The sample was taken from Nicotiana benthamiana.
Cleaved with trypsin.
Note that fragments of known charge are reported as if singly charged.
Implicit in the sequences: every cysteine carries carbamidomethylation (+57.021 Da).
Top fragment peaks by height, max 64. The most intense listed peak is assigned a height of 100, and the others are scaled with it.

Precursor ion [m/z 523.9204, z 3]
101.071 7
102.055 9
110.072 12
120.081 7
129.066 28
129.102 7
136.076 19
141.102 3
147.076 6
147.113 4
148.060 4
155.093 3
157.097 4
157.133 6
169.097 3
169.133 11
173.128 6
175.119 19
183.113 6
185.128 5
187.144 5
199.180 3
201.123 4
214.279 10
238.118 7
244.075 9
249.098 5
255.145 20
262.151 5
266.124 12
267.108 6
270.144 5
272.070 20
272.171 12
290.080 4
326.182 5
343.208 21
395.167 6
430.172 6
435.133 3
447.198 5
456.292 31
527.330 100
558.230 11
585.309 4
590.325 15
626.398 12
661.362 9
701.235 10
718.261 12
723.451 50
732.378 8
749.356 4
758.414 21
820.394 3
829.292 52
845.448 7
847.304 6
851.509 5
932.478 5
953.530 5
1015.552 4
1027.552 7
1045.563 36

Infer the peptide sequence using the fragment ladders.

With m/z 523.9204 and charge 3+, the precursor has a neutral mass of 1568.739 Da.

y series from the C-terminal end, starting value H2O + H+ (19.018):
y1 175.119: +156.101 = R
y2 272.171: +97.052 = P
y3 343.208: +71.037 = A
y4 456.292: +113.084 = L/I
y5 527.330: +71.038 = A
y6 626.398: +99.068 = V
y7 723.451: +97.053 = P
y8 851.509: +128.058 = Q
Remainder from the last y ion to MH+: 718.24 = a gap of unknown composition

Take a proton (1.007) as the start and read the b series from the N-terminus:
b2 290.080: +289.073 = possibly C(+57.02) + E (order not shown)
b? 847.304: +557.224 = a gap of unknown composition

From b 290.080, y 851.509 and the neutral mass: 429.16 = a gap of unknown composition

Together the steps give [289.073 Da][429.16 Da]QPVALAPR, with each open stretch written as its mass. L stands for leucine or isoleucine, which have the same mass.

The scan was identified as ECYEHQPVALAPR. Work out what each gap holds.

Gap 289.073 -> EC(cam) (289.073)
Gap 429.16 -> YEH (429.165)
Whole peptide: calculated 1568.741 Da, measured 1568.739.

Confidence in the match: firm, 99%
Interpreted peaks:
  175.12 y1
  272.17 y2
  343.21 y3
  456.29 y4
  527.33 y5
  626.40 y6
  723.45 y7
  851.51 y8
  290.08 b2
  847.30 b6
  255.15 y2-NH3
  326.18 y3-NH3
  272.07 b2-H2O
  435.13 b3-H2O
  701.24 b5-H2O
  829.29 b6-H2O
  102.06 a1
  141.10 AP-CO internal
  157.13 AL-CO internal
  169.10 AP internal
  185.13 AL internal
  249.10 EH-H2O internal
  266.12 HQ internal
  267.11 EH internal
  395.17 EHQ internal
  430.17 YEH internal
  558.23 YEHQ internal
  101.07 Imm-Q
  110.07 Imm-H
  136.08 Imm-Y